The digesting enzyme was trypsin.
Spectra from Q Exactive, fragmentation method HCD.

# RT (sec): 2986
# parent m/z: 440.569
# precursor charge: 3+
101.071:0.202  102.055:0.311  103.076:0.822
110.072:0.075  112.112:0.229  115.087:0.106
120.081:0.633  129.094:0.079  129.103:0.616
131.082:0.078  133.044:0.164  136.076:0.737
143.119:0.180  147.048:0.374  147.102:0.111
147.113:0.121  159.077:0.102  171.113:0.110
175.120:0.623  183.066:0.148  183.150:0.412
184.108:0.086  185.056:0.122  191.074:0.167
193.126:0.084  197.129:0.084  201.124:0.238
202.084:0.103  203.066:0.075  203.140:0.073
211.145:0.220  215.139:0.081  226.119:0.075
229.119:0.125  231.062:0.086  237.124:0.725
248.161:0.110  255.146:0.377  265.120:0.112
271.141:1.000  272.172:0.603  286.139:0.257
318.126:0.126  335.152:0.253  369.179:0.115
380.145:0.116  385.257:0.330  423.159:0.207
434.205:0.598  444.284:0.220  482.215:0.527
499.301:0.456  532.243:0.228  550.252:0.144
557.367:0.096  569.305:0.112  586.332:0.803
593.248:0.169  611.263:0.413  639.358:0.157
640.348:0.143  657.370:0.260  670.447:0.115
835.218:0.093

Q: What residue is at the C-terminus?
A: That is arginine (R).

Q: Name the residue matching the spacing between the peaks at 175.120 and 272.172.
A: A residue mass of 97.053, that of proline (P), matches the observed gap of 97.052.

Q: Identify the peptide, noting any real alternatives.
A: TYDLGLASNLPR (99%)

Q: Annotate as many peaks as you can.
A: 136.08 -> imm. Y; 175.12 -> y1; 237.12 -> a2; 255.15 -> y2-17; 265.12 -> b2; 272.17 -> y2; 286.14 -> internal-DLG; 380.15 -> b3; 385.26 -> y3; 499.30 -> y4; 532.24 -> b5-18; 550.25 -> b5; 569.31 -> y5-17; 586.33 -> y5; 639.36 -> y6-18; 640.35 -> y6-17; 657.37 -> y6

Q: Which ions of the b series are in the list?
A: b2, b3 and b5.

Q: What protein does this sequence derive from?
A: NADP-dependent malic enzyme 2 (NADP-ME2, Q9LYG3, Arabidopsis thaliana), residues 556 to 567.